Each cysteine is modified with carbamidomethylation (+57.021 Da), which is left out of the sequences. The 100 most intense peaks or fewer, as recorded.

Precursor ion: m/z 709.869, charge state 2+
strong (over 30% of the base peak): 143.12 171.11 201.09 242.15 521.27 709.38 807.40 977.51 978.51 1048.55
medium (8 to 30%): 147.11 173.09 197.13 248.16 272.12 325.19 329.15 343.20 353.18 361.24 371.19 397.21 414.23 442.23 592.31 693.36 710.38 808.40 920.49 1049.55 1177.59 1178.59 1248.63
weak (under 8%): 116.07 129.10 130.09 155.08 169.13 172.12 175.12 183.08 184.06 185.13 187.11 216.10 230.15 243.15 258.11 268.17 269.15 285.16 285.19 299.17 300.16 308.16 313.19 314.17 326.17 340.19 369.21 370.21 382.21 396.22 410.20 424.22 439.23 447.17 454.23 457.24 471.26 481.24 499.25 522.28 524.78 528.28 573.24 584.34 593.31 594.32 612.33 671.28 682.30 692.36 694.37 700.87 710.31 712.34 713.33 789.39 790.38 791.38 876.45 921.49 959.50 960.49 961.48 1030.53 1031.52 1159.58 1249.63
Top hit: GLAEAGLNTACITK
Confidence: 0.99
Modified residues: only the fixed ones
Molecular formula: C59H103N17O21S
Calculated mass: 1417.7235 Da
Share of listed intensity explained: 83%
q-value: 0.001
Precursor neutral mass: 1417.723 Da
Residues the ladder does not order: G1-L2
Fragment matches: 129.10 = y1-H2O; 130.09 = y1-NH3; 143.12 = a2; 147.11 = y1; 155.08 = internal-TA-H2O; 171.11 = b2; 172.12 = b2 M+1; 173.09 = internal-TA; 183.08 = internal-AE-H2O; 185.13 = internal-LA; 201.09 = internal-AE; 216.10 = internal-NT; 230.15 = y2-H2O; 242.15 = b3; 243.15 = b3 M+1; 248.16 = y2; 258.11 = internal-EAG; 272.12 = internal-AEA; 285.16 = internal-GLN; 314.17 = internal-LAE; 329.15 = internal-AEAG; 343.20 = a4; 353.18 = b4-H2O; 361.24 = y3; 371.19 = b4; 414.23 = a5; 424.22 = b5-H2O; 442.23 = b5; 447.17 = internal-NTAC; 471.26 = a6; 481.24 = b6-H2O; 499.25 = b6; 521.27 = y4; 522.28 = y4 M+1; 524.78 = y10(2+); 584.34 = a7; 592.31 = y5; 593.31 = y5 M+1; 594.32 = b7-H2O; 612.33 = b7; 693.36 = y6; 694.37 = y6 M+1; 700.87 = p-H2O(2+); 789.39 = y7-H2O; 790.38 = y7-NH3; 791.38 = y7-NH3 M+1; 807.40 = y7; 808.40 = y7 M+1; 920.49 = y8; 921.49 = y8 M+1; 959.50 = y9-H2O; 960.49 = y9-NH3; 977.51 = y9; 978.51 = y9 M+1; 1030.53 = y10-H2O; 1031.52 = y10-NH3; 1048.55 = y10; 1049.55 = y10 M+1; 1159.58 = y11-H2O; 1177.59 = y11; 1178.59 = y11 M+1; 1248.63 = y12; 1249.63 = y12 M+1

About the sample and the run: The material is from Phaffia rhodozyma. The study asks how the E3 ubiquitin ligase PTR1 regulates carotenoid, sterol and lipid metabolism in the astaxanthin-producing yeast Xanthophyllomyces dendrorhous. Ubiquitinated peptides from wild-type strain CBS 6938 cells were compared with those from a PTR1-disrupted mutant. Sample conditions: strain: CBS 6938; genotype: wild type; material: cells; time: 12 h culture; extract: K-ε-GG ubiquitin remnant peptide enrichment. The digestion used trypsin. Precursors were fragmented using HCD; instrument: Q Exactive HF-X.